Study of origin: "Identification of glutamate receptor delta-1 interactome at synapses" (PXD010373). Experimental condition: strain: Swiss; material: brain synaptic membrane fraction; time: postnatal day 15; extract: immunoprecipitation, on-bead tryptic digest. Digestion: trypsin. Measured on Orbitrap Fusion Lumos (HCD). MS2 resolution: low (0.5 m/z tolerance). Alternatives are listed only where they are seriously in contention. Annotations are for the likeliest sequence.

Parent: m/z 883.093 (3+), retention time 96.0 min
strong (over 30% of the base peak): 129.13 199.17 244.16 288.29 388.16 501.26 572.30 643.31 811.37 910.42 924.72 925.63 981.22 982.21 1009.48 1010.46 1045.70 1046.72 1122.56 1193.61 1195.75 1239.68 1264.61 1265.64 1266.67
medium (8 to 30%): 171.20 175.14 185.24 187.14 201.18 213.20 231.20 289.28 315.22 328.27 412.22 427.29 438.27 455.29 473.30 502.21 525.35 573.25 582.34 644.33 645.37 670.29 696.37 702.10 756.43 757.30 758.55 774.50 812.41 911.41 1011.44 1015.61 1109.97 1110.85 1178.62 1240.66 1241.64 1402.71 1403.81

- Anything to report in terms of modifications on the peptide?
  The answer is no.

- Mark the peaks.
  [(175.14, "y1 +R"), (288.29, "y2 +L"), (774.50, "y6"), (1015.61, "y8 +IK"), (1178.62, "y9 +Y"), (1265.64, "y10 +S"), (1402.71, "y11 +H"), (702.10, "y11++"), (924.72, "y15++"), (981.22, "y16++ +I"), (1045.70, "y17++ +E"), (1109.97, "y18++ +E"), (1195.75, "y20++ +GN"), (129.13, "b2 +AG"), (315.22, "b4 +EG"), (756.43, "y6-H2O"), (412.22, "b5-NH3"), (670.29, "b7-NH3"), (757.30, "y6-H2O iso1"), (1266.67, "y10 iso1"), (1403.81, "y11 iso1")]

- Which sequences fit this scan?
  AGEGNEEISNMIHSYIKEIEDLR
Estimated confidence: 99%

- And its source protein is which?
  Kinesin-like protein KIF21A (Kif21a, Q9QXL2), residues 468 to 490.

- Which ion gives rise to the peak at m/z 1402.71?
  The m/z 1402.71 peak is y11, meaning the last 11 residues (HSYIKEIEDLR), charge 1+.